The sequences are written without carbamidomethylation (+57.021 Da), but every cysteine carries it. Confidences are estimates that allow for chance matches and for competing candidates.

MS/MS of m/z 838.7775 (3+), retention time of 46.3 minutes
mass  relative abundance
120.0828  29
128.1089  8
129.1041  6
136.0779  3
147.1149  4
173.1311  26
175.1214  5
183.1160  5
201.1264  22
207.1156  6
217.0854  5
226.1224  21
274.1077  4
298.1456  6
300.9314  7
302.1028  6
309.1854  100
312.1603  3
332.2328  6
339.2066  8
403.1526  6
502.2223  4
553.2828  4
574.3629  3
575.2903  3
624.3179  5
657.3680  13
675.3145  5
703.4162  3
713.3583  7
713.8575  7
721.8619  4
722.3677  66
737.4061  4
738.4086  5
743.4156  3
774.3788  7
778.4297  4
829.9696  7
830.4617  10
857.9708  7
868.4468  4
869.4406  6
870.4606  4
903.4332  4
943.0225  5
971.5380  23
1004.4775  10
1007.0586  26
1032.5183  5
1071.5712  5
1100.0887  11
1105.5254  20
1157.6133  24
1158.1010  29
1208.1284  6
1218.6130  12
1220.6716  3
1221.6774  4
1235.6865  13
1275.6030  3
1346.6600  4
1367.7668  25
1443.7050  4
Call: VTDGEAGGITQHIGAYQLELEGKK 99%
Theoretical neutral mass: 2513.2762 Da
Mass error: +13.7 ppm
Bonds covered: 14 of 23
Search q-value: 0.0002
Organism: Brochothrix thermosphacta
Interpreted peaks: 173.1311 a2, 1007.0586 y19(2+), 1157.6133 y22(2+), 971.5380 y18(2+), 201.1264 b2, 1235.6865 y11, 1100.0887 y21(2+), 857.9708 y15(2+), 332.2328 y3, 302.1028 int DGE, 1208.1284 y23(2+), 403.1526 int TDGE, 129.1041 y1-18, 298.1456 b3-18, 943.0225 y17(2+), 183.1160 b2-18, 1071.5712 y20(2+), 502.2223 b5, 274.1077 int TDG, 147.1149 y1, 574.3629 y5, 136.0779 imm(Y), 743.4156 y13(2+), 703.4162 y6
Probable co-eluting peptide: SFPQLTTEVQENER (2+), giving 175.1214 y1, 675.3145 y5, 903.4332 y7, 1004.4775 y8, 1105.5254 y9, 1218.6130 y10

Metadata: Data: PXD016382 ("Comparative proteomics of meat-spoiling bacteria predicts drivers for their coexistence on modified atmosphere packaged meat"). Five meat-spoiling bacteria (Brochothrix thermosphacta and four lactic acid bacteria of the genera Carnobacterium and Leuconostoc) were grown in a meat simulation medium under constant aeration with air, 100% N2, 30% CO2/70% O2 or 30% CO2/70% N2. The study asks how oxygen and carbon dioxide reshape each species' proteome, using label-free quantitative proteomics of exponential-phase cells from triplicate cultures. Experimental condition: material: bacterial cells; medium: meat simulation medium; time: exponential growth phase. Proteolysis: trypsin. Fragment spectra were generated by HCD and measured on Q Exactive HF-X.